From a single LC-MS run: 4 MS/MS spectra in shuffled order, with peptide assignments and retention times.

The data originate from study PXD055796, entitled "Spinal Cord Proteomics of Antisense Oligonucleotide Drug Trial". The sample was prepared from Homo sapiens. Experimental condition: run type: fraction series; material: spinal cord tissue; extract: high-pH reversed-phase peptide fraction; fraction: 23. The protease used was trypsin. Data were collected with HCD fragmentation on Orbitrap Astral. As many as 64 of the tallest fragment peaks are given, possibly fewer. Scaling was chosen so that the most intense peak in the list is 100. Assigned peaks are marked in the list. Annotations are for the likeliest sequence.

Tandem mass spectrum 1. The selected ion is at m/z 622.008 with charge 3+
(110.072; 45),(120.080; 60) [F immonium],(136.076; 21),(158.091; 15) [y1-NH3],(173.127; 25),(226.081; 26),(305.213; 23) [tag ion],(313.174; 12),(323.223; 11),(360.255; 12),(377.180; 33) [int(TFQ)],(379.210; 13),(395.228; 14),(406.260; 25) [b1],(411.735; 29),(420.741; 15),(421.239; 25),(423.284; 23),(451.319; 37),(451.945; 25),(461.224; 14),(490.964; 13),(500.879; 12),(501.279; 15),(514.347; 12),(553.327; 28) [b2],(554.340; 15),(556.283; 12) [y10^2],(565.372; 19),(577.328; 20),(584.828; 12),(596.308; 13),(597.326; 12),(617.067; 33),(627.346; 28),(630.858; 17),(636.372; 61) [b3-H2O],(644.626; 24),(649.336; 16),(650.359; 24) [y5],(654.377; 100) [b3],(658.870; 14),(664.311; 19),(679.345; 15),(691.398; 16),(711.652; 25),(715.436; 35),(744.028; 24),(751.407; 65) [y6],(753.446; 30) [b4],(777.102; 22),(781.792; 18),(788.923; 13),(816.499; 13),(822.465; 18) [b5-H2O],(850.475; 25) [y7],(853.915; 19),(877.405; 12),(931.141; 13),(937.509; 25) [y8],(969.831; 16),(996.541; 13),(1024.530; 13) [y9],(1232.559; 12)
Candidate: [TMTpro]-TFTVSSSVTFQVTR 99%
RT (min): 8.9

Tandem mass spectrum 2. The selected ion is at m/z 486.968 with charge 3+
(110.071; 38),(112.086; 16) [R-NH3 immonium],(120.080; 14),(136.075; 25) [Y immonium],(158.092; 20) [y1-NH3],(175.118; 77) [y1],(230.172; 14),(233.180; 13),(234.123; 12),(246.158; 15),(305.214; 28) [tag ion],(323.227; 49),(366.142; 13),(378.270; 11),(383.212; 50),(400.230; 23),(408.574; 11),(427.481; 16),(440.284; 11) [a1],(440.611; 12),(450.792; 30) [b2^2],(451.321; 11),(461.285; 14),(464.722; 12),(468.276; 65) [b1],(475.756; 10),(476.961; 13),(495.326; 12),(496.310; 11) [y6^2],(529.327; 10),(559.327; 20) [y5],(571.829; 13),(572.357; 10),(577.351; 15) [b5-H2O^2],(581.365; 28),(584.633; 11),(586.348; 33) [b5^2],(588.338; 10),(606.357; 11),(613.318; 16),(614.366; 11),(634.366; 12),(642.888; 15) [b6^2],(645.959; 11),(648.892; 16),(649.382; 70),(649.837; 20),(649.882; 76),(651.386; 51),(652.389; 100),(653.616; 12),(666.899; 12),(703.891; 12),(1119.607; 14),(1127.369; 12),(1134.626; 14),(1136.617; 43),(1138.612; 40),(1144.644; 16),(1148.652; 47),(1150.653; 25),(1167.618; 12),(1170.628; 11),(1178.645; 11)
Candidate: [TMTpro]-YK[TMTpro]PSSLR 90%
RT (min): 2.1

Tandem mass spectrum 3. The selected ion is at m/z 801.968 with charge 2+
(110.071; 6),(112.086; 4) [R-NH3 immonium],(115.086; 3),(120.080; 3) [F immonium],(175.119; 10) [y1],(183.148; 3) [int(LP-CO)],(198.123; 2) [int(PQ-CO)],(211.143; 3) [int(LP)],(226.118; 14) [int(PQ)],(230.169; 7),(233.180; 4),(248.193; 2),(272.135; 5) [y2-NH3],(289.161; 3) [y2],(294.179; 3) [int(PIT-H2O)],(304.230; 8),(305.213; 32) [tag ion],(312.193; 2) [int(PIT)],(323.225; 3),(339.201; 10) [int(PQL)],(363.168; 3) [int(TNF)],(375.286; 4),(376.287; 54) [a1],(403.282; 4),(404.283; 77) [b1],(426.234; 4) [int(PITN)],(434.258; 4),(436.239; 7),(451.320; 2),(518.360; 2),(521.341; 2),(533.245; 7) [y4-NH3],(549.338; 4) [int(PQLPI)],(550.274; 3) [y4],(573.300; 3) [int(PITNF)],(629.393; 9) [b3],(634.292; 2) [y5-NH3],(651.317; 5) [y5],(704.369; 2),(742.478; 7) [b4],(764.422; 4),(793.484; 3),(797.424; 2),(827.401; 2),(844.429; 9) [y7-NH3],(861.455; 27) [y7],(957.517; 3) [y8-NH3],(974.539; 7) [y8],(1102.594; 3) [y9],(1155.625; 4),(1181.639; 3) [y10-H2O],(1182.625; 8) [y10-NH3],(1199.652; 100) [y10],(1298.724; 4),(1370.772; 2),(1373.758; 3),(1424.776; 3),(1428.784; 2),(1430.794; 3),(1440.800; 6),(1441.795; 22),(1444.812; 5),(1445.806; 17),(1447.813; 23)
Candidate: [TMTpro]-VPQLPITNFNR 99%
RT (min): 10.0

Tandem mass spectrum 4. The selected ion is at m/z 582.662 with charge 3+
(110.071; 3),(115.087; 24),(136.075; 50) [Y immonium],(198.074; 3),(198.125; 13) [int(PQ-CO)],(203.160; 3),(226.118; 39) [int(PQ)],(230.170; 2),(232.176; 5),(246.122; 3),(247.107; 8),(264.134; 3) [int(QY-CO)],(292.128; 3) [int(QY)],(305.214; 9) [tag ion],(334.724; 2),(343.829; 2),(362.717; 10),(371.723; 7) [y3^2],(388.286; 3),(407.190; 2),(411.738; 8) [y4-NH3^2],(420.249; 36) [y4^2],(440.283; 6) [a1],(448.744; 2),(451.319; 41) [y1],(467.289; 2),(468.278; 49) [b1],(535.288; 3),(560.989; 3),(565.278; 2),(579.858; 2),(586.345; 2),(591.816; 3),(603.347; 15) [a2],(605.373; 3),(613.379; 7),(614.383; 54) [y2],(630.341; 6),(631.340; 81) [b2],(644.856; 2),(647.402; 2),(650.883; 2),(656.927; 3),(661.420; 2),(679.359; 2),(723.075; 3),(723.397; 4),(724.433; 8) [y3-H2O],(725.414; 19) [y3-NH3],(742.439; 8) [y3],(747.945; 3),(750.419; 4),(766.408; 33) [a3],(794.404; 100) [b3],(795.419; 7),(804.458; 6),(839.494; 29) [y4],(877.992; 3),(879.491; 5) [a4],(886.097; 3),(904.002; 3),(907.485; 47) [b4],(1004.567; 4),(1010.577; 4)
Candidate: [TMTpro]-YYYIPQYK[TMTpro] 99%
RT (min): 8.3